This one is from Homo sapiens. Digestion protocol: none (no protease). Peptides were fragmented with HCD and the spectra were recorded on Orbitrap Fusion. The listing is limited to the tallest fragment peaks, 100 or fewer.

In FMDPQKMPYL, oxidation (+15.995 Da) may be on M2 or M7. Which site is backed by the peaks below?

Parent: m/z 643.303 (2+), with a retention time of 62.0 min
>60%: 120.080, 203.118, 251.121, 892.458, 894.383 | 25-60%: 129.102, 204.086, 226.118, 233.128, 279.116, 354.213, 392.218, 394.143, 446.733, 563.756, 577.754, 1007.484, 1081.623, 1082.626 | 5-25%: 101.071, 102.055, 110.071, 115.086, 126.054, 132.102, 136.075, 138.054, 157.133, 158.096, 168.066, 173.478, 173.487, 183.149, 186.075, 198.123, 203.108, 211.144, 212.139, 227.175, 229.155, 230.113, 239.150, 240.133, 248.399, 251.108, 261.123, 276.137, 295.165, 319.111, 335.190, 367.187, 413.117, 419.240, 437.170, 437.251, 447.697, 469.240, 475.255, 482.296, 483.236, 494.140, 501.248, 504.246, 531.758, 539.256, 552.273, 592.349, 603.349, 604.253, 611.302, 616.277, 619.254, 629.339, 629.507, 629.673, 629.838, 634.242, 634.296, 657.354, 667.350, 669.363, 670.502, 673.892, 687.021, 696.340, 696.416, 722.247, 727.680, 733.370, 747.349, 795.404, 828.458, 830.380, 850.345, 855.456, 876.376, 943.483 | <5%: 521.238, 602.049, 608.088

The modification resides on M7; written in full, FMDPQKM[+15.9949]PYL. Looking at b3 at 394.143, y7 at 892.458 and y8 at 1007.484, the match is with M7, not with M2.

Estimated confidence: firm, 99%
Peaks accounted for: immonium F (120.080), a2 (251.121), b7 (894.383), y7 (892.458), b9++ (577.754), y3 (392.218), b3 (394.143), y8 (1007.484), internal PQ (226.118), y7++ (446.733), internal PY-CO (233.128), internal PQK (354.213), b2 (279.116), b6 (747.349), internal PQKM[+15.9949] (501.248), immonium Y (136.075), y8++ (504.246), b7-H2O (876.376), precursor-H2O++ (634.296), internal PY (261.123), y7-CH4SO (828.458), internal DPQK (469.240), y2 (295.165), y5 (667.350), precursor-CH4SO++ (611.302), y8-CH4SO (943.483), y4 (539.256), immonium Q (101.071), internal PQ-CO (198.123), b5 (619.254), y1 (132.102), y5-CH4SO (603.349), internal KM[+15.9949] (276.137), b7++ (447.697), b7-CH4SO (830.380), y4-CH4SO (475.255), y6 (795.404)